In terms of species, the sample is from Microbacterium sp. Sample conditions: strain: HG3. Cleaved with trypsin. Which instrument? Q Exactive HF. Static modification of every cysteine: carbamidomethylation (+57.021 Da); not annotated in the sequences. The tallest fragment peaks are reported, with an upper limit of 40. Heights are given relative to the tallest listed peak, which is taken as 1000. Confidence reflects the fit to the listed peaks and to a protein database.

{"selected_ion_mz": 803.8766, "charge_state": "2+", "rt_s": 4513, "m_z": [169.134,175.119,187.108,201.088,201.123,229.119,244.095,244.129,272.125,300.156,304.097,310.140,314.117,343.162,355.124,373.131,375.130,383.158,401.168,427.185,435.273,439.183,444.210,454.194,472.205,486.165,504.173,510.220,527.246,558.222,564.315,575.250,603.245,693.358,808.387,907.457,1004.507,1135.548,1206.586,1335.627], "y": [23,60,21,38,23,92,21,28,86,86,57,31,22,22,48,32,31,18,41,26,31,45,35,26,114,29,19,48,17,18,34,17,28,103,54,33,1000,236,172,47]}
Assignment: GDVEAMPVDEEFLR, firm, 99%
Calculated mass: 1605.7345 Da
Precursor error: +2.6 ppm
Backbone bonds with an ion: 10 of 13
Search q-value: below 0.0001
From protein: Lysine--tRNA ligase (lysS, A0ACD4B866)
Protein positions: 459-472
Identified fragments:
| m/z | ion |
|---|---|
| 175.119 | y1 |
| 435.273 | y3 |
| 564.315 | y4 |
| 693.358 | y5 |
| 808.387 | y6 |
| 907.457 | y7 |
| 1004.507 | y8 |
| 1135.548 | y9 |
| 1206.586 | y10 |
| 1335.627 | y11 |
| 272.125 | b3 |
| 401.168 | b4 |
| 472.205 | b5 |
| 603.245 | b6 |
| 383.158 | b4-H2O |
| 454.194 | b5-H2O |
| 244.129 | a3 |
| 444.210 | a5 |
| 575.250 | a6 |
| 201.088 | internal EA |
| 201.123 | internal VE-CO |
| 229.119 | internal VE |
| 300.156 | internal VEA |